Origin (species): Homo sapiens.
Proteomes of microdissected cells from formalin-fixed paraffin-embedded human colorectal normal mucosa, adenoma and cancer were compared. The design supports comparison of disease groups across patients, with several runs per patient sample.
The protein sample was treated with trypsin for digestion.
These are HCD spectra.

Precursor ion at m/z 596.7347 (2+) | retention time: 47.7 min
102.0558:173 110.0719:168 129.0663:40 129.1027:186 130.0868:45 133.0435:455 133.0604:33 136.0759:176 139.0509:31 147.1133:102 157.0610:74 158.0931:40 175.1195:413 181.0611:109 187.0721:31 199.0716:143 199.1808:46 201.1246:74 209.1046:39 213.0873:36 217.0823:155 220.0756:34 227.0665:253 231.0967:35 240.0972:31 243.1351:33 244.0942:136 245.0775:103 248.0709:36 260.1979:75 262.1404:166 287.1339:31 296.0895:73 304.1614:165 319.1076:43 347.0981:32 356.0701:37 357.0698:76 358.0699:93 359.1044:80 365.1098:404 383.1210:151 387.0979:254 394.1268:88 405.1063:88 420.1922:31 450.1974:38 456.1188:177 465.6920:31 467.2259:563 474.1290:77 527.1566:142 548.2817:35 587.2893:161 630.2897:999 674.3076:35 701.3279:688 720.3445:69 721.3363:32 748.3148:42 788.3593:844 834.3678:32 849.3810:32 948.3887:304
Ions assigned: 175.1195 = y1, 304.1614 = y2, 467.2259 = y3, 630.2897 = y4, 701.3279 = y5, 788.3593 = y6, 948.3887 = y7, 245.0775 = b2, 405.1063 = b3, 158.0931 = y1-NH3, 287.1339 = y2-NH3, 450.1974 = y3-NH3, 465.6920 = y7-H2O 2+, 227.0665 = b2-H2O, 387.0979 = b3-H2O, 474.1290 = b4-H2O, 102.0558 = a1, 217.0823 = a2, 220.0756 = internal C(cam)S-CO, 248.0709 = internal C(cam)S, 319.1076 = internal C(cam)SA, 133.0435 = imm(C(cam)), 136.0759 = imm(Y)
ID: EN(deam)C(cam)SAYYER - 99%
PTMs: deamidation on N2 and carbamidomethylation on C3
Formula: C49H69N13O20S
Error: +3.8 ppm
Share of listed intensity explained: 63%
Backbone bonds with an ion: 7 of 8
Organism: Homo sapiens